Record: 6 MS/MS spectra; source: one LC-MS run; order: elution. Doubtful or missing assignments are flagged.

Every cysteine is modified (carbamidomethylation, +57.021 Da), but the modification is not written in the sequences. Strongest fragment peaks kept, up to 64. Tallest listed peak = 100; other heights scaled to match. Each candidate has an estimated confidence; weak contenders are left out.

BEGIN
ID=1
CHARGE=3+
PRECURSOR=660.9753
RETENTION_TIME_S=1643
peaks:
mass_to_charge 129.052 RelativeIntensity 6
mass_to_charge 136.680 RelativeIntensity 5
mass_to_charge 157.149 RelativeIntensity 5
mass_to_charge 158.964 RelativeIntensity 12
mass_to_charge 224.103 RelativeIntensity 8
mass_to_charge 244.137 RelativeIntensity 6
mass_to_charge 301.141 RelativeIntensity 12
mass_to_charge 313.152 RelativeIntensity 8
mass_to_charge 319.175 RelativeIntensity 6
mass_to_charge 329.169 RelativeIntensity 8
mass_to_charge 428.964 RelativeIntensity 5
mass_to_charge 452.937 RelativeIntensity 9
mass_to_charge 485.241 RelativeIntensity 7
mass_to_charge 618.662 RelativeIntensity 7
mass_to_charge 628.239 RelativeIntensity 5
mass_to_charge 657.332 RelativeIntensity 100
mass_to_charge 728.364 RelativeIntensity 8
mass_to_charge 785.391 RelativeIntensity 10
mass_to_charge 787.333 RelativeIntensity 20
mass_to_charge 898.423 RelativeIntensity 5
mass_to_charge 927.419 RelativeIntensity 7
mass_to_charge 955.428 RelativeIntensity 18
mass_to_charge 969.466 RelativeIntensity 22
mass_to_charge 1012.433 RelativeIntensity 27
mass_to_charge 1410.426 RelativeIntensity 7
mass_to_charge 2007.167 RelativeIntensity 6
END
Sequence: NGDRGETGPAGPSGAP(ox)GPAGSR
Posterior probability: 35%
Other contenders: something else (65%)
Peaks accounted for:
244.14  y5^2
313.15  internal-AGPS
319.18  y3
329.17  y7^2
485.24  y11^2
657.33  y7
728.36  y8
785.39  y9
787.33  b8
955.43  b10
969.47  y11
1012.43  b11

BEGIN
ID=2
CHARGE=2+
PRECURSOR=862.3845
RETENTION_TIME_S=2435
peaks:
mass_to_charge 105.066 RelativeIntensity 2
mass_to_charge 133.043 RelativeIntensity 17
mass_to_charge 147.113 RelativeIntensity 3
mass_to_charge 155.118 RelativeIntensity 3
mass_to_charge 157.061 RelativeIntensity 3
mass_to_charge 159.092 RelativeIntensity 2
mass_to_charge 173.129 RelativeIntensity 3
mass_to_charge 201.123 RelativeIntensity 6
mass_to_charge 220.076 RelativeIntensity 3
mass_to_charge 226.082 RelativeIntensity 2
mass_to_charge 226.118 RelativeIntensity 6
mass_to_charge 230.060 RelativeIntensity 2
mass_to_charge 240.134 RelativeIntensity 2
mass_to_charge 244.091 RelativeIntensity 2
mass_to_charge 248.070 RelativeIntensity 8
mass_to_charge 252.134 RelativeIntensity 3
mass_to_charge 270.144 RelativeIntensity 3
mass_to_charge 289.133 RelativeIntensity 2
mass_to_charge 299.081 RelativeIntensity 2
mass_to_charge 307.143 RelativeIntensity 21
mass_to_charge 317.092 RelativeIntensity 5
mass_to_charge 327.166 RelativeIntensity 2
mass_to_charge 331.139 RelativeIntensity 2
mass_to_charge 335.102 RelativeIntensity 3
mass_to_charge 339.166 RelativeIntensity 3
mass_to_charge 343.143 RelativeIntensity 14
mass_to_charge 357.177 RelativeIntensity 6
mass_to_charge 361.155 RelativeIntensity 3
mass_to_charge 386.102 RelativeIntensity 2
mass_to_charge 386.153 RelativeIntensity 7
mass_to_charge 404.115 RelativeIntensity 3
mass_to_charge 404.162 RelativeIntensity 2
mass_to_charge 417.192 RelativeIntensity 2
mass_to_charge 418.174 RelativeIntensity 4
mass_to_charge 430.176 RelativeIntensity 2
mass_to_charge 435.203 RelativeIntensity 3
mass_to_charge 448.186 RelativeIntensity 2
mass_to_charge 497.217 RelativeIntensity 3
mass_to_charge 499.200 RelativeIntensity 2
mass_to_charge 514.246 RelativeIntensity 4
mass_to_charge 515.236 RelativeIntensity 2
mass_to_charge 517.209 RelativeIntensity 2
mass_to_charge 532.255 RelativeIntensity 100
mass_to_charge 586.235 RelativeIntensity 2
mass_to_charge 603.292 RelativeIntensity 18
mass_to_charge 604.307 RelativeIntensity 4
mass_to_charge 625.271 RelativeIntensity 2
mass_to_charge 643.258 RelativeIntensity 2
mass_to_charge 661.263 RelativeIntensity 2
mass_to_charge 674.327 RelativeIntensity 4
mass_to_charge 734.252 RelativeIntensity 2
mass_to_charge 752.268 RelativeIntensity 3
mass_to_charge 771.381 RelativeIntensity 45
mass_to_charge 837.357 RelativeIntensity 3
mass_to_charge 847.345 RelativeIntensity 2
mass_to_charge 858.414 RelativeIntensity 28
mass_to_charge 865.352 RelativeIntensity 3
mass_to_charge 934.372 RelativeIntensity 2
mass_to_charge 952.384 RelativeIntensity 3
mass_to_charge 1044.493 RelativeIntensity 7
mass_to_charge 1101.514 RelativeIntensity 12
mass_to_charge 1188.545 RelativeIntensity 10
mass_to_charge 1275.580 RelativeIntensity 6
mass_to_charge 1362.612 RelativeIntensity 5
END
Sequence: LSCSSSGWSPAAPQCK via the M+1 peak
Posterior probability: 99%
Molecular formula: C71H111N21O25S2; Taxon: Felis catus; Residues the ladder does not order: L1-S2
Peaks accounted for:
133.04  immonium C(cam)
147.11  y1
159.09  immonium W
173.13  a2
201.12  b2
220.08  internal-SC-28
226.12  internal-PQ
230.06  internal-SC-18
240.13  internal-PAA
248.07  internal-SC
289.13  y2-18
307.14  y2
317.09  internal-SCS-18
327.17  internal-SPAA
331.14  internal-SGW
335.10  internal-SCS
343.14  b3-18
361.16  b3
417.19  y3-18
418.17  y3-17
430.18  b4-18
435.20  y3
448.19  b4
514.25  y4-18
517.21  b5-18
532.26  y4
603.29  y5
661.26  b7-18
674.33  y6
771.38  y7
837.36  a8
847.35  b8-18
858.41  y8
865.35  b8
934.37  b9-18
952.38  b9
1044.49  y9
1101.51  y10
1188.55  y11
1275.58  y12
1362.61  y13

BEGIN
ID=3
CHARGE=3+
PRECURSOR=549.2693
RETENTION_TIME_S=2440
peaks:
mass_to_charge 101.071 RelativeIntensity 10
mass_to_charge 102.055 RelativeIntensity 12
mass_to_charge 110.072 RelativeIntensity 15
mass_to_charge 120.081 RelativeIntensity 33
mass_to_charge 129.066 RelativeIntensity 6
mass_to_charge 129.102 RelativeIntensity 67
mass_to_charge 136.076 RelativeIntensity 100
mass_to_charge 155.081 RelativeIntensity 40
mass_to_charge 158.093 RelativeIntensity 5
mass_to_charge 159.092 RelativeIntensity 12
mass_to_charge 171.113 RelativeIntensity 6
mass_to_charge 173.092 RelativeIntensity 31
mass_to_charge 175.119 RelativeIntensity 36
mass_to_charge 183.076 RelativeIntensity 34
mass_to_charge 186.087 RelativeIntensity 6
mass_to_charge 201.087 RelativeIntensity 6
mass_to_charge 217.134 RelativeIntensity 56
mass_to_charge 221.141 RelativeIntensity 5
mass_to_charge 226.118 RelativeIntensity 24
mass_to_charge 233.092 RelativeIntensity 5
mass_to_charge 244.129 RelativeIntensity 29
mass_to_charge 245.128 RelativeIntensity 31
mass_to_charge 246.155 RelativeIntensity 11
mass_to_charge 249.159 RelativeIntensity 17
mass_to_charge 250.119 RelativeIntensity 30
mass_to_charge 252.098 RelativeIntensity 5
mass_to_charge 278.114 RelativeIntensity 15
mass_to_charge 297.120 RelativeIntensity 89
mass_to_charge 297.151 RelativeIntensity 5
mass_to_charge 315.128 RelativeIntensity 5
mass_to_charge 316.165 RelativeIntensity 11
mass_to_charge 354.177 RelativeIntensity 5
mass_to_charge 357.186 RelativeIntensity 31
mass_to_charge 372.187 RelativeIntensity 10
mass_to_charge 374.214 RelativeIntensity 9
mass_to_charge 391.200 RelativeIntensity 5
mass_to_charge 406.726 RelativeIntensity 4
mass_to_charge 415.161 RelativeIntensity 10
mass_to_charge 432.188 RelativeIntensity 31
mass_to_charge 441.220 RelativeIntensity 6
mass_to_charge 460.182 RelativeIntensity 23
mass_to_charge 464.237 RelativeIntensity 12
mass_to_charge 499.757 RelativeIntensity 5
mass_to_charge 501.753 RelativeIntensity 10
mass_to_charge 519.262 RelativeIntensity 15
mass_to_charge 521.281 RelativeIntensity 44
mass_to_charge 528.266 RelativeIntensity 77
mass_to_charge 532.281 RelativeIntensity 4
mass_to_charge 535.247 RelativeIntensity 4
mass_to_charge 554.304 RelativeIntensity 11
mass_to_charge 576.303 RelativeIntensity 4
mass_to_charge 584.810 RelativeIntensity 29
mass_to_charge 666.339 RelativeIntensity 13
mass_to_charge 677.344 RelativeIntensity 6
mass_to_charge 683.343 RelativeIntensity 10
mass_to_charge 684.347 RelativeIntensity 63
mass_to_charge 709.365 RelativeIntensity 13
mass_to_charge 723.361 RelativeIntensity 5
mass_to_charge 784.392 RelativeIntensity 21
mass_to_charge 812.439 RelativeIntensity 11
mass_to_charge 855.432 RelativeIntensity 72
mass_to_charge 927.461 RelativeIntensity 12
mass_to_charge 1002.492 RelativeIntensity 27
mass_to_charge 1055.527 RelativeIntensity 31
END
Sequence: EANYIGADKYFQAR
Posterior probability: 75%
Other contenders: something else (25%)
Peaks accounted for:
101.07  immonium Q
102.06  a1
120.08  immonium F
129.07  internal-GA
136.08  immonium Y
158.09  y1-17
171.11  internal-IG
173.09  a2
175.12  y1
183.08  b2-18
186.09  internal-AN
201.09  b2
244.13  internal-DK
246.16  y2
250.12  internal-NY-28
278.11  internal-NY
297.12  b3-18
315.13  b3
357.19  y3-17
372.19  internal-GADK
374.21  y3
391.20  internal-NYI
406.73  y6^2
460.18  b4-18
464.24  y7^2
499.76  y8^2
519.26  y9-18^2
521.28  y4
528.27  y9^2
584.81  y10^2
666.34  y11^2
684.35  y5
723.36  y12^2
812.44  y6
927.46  y7
1055.53  y9

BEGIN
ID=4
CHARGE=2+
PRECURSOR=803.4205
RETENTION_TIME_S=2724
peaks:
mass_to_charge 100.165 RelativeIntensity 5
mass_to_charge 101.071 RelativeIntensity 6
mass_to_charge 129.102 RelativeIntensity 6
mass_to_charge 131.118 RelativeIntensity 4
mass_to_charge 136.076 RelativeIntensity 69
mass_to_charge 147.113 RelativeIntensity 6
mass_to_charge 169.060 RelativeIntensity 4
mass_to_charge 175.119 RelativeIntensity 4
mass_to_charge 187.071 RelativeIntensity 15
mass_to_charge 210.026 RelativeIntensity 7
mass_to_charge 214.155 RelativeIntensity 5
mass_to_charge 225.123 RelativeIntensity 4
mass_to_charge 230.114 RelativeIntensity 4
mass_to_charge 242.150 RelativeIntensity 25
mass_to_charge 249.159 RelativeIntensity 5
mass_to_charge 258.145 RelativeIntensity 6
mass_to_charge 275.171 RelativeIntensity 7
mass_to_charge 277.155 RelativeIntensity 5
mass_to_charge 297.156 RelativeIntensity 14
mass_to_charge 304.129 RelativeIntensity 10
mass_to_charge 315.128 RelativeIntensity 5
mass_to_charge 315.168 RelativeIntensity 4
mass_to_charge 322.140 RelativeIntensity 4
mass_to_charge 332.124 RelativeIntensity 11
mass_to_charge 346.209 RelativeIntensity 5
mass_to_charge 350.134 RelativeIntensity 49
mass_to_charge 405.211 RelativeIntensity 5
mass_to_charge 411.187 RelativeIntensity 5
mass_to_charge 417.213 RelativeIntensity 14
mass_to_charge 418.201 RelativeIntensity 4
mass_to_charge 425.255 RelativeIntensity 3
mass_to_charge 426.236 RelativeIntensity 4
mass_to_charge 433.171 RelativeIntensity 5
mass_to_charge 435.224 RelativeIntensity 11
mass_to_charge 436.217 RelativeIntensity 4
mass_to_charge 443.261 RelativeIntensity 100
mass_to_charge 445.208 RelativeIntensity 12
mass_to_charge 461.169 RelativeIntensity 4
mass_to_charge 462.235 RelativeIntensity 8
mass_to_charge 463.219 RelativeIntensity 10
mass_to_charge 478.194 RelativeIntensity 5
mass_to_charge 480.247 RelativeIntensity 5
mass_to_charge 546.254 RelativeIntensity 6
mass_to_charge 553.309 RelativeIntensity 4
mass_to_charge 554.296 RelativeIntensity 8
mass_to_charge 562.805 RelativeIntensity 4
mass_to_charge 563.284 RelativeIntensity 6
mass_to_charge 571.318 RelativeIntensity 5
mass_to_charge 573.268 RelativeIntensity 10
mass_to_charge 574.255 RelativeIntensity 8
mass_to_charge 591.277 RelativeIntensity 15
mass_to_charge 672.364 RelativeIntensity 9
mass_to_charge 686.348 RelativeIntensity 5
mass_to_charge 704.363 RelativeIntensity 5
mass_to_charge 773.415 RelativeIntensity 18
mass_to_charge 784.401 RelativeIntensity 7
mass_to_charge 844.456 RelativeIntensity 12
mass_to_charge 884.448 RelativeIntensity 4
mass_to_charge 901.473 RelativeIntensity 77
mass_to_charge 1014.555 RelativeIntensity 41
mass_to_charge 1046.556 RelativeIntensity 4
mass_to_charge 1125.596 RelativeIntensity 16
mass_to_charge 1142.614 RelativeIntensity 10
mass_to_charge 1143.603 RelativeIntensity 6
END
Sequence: EGYLQIGATTQPAQK via the M+1 peak
Posterior probability: 99%
Molecular formula: C70H113N19O24; Residues the ladder does not order: E1-G2
Peaks accounted for:
101.07  immonium Q
129.10  y1-18
136.08  immonium Y
147.11  y1
169.06  b2-18
187.07  b2
214.16  internal-LQ-28
230.11  internal-TQ
242.15  internal-LQ
249.16  internal-YL-28
258.15  y2-17
275.17  y2
277.16  internal-YL
297.16  internal-QPA
322.14  a3
332.12  b3-18
346.21  y3
350.13  b3
405.21  internal-YLQ
426.24  y4-17
435.22  a4
443.26  y4
445.21  b4-18
462.24  internal-GYLQ
463.22  b4
554.30  y5-17
562.81  y11-18^2
563.28  a5
571.32  y5
573.27  b5-18
574.26  b5-17
591.28  b5
672.36  y6
686.35  b6-18
704.36  b6
773.42  y7
844.46  y8
884.45  y9-17
901.47  y9
1014.56  y10
1125.60  y11-17
1142.61  y11

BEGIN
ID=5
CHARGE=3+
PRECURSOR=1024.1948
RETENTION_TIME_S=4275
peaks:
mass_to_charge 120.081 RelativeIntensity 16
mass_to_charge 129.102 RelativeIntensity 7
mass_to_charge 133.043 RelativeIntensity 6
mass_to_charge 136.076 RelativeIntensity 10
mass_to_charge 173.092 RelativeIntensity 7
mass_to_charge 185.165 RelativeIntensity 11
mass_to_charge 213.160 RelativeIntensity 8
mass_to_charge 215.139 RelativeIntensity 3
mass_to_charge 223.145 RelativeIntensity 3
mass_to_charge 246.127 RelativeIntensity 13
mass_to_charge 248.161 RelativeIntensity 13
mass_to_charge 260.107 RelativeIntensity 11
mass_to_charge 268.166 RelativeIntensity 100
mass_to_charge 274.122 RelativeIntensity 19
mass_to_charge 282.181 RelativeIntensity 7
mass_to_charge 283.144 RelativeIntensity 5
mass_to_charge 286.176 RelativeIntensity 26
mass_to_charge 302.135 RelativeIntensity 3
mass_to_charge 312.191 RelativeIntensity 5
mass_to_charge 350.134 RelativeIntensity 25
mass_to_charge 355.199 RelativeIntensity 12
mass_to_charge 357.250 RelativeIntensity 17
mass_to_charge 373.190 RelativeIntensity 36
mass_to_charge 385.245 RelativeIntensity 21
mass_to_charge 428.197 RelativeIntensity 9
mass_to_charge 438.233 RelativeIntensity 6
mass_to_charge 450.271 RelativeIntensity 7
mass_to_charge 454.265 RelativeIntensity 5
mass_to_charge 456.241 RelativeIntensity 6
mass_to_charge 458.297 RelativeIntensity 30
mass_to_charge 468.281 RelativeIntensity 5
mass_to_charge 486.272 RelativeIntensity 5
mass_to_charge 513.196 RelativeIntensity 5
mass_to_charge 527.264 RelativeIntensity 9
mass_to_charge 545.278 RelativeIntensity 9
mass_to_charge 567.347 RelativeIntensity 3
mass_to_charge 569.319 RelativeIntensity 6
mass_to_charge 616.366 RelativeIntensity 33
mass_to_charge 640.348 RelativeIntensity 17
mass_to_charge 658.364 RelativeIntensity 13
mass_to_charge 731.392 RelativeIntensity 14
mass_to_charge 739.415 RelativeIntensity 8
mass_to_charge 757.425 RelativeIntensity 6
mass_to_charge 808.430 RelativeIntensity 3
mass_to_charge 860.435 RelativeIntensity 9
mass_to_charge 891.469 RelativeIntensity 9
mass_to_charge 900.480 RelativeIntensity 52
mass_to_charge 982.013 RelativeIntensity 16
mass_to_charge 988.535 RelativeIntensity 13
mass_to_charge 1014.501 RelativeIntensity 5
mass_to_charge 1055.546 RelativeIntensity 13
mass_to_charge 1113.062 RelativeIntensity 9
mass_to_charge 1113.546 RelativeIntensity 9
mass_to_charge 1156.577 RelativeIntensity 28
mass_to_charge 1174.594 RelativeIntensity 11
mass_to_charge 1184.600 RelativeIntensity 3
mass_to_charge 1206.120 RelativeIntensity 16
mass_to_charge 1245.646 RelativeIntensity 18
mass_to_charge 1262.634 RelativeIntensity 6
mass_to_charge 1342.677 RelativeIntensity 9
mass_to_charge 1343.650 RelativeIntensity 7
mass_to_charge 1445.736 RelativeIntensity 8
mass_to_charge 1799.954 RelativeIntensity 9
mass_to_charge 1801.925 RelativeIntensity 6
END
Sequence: ATLVCLVSDFYPSGLTVAWKEDGTPITK via the M+2 peak
Posterior probability: 99%
Molecular formula: C140H218N32O43S; Residues the ladder does not order: A1-T2, P12-S13, G14-V17, A18-W19, G23-T24, P25-I26, T27-K28
Peaks accounted for:
120.08  immonium F
129.10  y1-18
133.04  immonium C(cam)
136.08  immonium Y
173.09  b2
185.17  internal-LV-28
213.16  internal-LV
215.14  internal-TL
246.13  internal-CL-28
248.16  y2
260.11  internal-VC
268.17  b3-18
274.12  internal-CL
286.18  b3
302.14  internal-VSD
312.19  internal-TPI
350.13  internal-SDF
355.20  internal-PSGL
357.25  a4
373.19  internal-LVC
385.25  b4
458.30  y4
486.27  internal-LVCL
513.20  internal-SDFY
527.26  b5-18
545.28  b5
616.37  y6
640.35  b6-18
658.36  b6
731.39  y7
739.42  b7-18
757.43  b7
808.43  y15^2
860.44  y8
891.47  y17-18^2
900.48  y17^2
982.01  y18^2
988.54  y9
1055.55  y19^2
1113.06  y20^2
1156.58  y21^2
1206.12  y22^2
1245.65  y11
1342.68  y24^2
1799.95  y17

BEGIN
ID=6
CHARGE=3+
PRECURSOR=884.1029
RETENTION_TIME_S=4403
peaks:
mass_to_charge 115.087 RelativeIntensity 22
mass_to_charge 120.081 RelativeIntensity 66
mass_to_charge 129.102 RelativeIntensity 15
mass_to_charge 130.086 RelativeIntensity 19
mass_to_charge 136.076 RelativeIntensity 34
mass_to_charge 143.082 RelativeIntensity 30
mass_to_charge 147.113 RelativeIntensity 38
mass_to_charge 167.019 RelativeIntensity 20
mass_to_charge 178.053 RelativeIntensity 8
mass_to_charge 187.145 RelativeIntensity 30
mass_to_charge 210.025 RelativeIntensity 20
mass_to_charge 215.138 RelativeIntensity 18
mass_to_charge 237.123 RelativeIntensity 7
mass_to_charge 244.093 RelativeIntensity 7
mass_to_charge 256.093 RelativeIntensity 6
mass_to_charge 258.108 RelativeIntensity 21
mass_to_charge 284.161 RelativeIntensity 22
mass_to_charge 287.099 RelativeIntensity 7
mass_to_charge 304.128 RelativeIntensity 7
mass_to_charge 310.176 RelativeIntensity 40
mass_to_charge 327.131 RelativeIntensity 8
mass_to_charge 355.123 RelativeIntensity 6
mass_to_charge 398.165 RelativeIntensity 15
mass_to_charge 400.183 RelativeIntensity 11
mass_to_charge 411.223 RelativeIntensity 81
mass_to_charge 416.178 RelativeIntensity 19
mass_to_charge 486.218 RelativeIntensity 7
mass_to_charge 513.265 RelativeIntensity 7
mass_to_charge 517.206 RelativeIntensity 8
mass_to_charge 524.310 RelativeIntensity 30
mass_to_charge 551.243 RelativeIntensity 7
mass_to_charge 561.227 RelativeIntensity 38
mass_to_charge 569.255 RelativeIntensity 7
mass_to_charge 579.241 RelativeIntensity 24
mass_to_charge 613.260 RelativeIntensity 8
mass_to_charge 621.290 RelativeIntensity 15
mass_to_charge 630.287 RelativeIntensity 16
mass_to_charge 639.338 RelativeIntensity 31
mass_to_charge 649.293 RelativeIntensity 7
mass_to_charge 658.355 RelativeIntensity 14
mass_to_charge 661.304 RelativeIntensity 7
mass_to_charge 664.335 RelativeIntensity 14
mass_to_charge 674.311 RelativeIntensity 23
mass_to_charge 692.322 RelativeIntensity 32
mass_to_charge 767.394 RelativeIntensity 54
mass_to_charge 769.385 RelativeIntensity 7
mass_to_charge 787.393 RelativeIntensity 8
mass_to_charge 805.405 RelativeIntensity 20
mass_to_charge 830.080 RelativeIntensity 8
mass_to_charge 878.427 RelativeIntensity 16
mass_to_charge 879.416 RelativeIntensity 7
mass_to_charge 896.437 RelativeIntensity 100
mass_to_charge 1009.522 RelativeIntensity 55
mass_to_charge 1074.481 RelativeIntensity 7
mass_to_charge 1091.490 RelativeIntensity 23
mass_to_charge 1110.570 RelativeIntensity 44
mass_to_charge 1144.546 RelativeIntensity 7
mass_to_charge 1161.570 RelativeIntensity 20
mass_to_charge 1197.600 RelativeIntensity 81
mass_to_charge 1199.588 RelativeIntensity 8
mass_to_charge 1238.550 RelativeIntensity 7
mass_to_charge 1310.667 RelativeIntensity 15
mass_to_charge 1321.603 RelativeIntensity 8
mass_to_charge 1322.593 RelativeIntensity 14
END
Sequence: AADGTYILNGDFTLSTLEQDITYK via the M+1 peak
Posterior probability: 98%
Molecular formula: C118H181N27O42; Taxon: Felis catus; Residues the ladder does not order: G4-T5, N9-D11, F12-L14
Peaks accounted for:
115.09  a2
120.08  immonium F
129.10  y1-18
130.09  y1-17
136.08  immonium Y
143.08  b2
147.11  y1
187.15  internal-TL-28
215.14  internal-TL
244.09  internal-QD
258.11  b3
287.10  internal-NGD
310.18  y2
398.17  b5-18
400.18  internal-LNGD
411.22  y3
416.18  b5
486.22  internal-LEQD
524.31  y4
551.24  a6
561.23  b6-18
579.24  b6
639.34  y5
664.34  a7
674.31  b7-18
692.32  b7
767.39  y6
787.39  b8-18
805.41  b8
878.43  y7-18
879.42  y7-17
896.44  y7
1009.52  y8
1074.48  b11-17
1091.49  b11
1110.57  y9
1197.60  y10
1321.60  b13-18
1322.59  b13-17

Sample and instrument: The sample was obtained from Felis catus. AA amyloid fibrils were extracted post-mortem from the kidney of a domestic short hair cat that died of renal failure in a shelter with high AA amyloidosis prevalence. The fibril extract was analysed by cryo-EM for structure and by LC-MS/MS to identify the fibril protein (serum amyloid A). There is a single proteomics run and no comparison groups. Sample details: strain: domestic short hair; material: kidney; health: AA amyloidosis with renal failure; setting: animal shelter. The peptides come from proteins digested with trypsin. Instrument used: Q Exactive. Fragmentation used: HCD.